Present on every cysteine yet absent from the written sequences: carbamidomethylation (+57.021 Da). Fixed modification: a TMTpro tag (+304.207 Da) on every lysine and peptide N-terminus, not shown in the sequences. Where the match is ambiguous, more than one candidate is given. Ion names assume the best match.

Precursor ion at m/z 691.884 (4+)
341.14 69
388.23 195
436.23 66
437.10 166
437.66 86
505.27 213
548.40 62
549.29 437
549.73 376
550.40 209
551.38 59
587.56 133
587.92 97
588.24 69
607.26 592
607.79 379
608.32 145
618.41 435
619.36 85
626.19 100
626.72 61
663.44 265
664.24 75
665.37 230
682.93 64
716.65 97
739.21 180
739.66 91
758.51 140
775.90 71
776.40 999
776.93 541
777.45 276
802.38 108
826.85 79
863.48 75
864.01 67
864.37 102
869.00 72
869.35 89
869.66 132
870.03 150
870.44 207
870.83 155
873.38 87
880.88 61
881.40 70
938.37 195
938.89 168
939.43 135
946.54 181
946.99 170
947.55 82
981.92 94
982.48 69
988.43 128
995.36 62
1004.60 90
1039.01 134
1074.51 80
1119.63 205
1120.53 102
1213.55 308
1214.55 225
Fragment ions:
ion	m/z
y10^2+	607.26
b9^2+	776.93
y11^3+	549.29
b3	618.41
y10	1213.55
y5	665.37
y10 isotope	1214.55
b2	505.27
b8	1119.63
b12^2+	946.54
b15^3+	739.21
y13^2+	938.89
b5-H2O	758.51
y15^2+	1039.01
y8	988.43
y6	802.38
b8 isotope	1120.53
b18^3+	864.37
y13^3+	626.19
y12^3+	587.92
y16^3+	716.65
b13^2+	981.92
b7	1004.60
y7	873.38
b3 isotope	619.36
y16^2+	1074.51
y12^2+	881.40
y14^2+	995.36
Top candidate: TVIASLDDKPQDAHDVYLR (high)
Modifications: only the fixed ones; Explained intensity: 48%; Cleavages seen: 14 of 18; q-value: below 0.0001; Protein: 2,3,4,5-tetrahydropyridine-2,6-dicarboxylate N-succinyltransferase (dapD, A0A291Q5Z2); Precursor neutral mass: 2763.507 Da

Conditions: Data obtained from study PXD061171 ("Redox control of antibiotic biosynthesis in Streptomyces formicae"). Sample origin: Streptomyces formicae. Sample details: material: whole-cell biomass; medium: SFM agar; time: 5 days growth. The peptides come from proteins digested with trypsin. These are CID spectra acquired on Orbitrap Eclipse. Fragment masses are of low resolution, good to about 0.5 m/z.